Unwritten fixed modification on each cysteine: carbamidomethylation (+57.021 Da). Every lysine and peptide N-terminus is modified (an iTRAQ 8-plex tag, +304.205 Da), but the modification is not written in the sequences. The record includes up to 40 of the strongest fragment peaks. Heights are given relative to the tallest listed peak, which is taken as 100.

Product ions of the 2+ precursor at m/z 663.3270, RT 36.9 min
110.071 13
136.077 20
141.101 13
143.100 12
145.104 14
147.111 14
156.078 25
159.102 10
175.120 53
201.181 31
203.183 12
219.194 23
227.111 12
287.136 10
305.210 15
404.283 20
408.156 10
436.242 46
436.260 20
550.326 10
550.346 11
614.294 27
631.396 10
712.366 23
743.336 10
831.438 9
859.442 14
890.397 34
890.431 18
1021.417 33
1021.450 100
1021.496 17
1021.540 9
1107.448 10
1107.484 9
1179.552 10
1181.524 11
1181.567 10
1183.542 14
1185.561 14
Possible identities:
* MFEFYER 0.99
Mods: only the fixed ones | Chemical formula: C55[13C]7H88N13[15N]O16S | Calculated mass: 1324.6429 Da | Precursor mass error: -2.6 ppm | Share of listed intensity explained: 28% | Cleavages seen: 5 of 6 | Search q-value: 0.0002 | Protein's organism: Felis catus | Order taken from the database: Y5-E6
Peaks accounted for: immonium Y 136.077 | y1 175.120 | y2-NH3 287.136 | b1 436.260 | y4 614.294 | b3 712.366 | y5 743.336 | a4 831.438 | b4 859.442 | y6 890.397

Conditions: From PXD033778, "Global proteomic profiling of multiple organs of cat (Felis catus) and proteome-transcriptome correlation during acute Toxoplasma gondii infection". organism=Felis catus. Sample conditions: time: 7 days post-infection. The proteins underwent trypsin digestion. MS used: TripleTOF 5600.